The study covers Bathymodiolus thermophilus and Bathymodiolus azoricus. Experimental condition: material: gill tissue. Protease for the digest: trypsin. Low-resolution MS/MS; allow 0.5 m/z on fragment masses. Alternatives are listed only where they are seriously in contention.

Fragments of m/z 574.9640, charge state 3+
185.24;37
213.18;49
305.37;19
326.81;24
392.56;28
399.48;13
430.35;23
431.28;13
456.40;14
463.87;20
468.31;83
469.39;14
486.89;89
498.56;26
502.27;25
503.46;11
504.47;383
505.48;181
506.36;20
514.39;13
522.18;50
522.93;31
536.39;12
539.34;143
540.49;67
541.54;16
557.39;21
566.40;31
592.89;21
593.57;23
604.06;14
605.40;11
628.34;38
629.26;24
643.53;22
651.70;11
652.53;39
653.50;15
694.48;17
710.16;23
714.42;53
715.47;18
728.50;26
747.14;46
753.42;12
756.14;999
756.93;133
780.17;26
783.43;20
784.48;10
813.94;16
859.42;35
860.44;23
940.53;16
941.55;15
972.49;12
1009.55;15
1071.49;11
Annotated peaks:
468.31 y(4)+
539.34 y(5)+ +A
652.53 y(6)+ +L
326.81 y(6)++
783.43 y(7)+ +M
1009.55 y(9)+ +PE
756.14 y(14)++
213.18 b(2)+ +LV
643.53 b(6)+
714.42 b(7)+ +A
940.53 b(9)+ +PE
592.89 b(11)++ +ML
628.34 b(12)++ +A
185.24 a(2)+
469.39 y(4)+ isotope
540.49 y(5)+ isotope
653.50 y(6)+ isotope
715.47 b(7)+ isotope
784.48 y(7)+ isotope
Peptide candidates:
1. LVPGFEAPEMLAYSAK (0.99)
Precursor error: +0.2 ppm; Matched intensity: 53%; Bonds covered: 7 of 15; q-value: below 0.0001; Residues whose order the peaks leave open: L1-V2, P3-E6, P8-E9, Y13-K16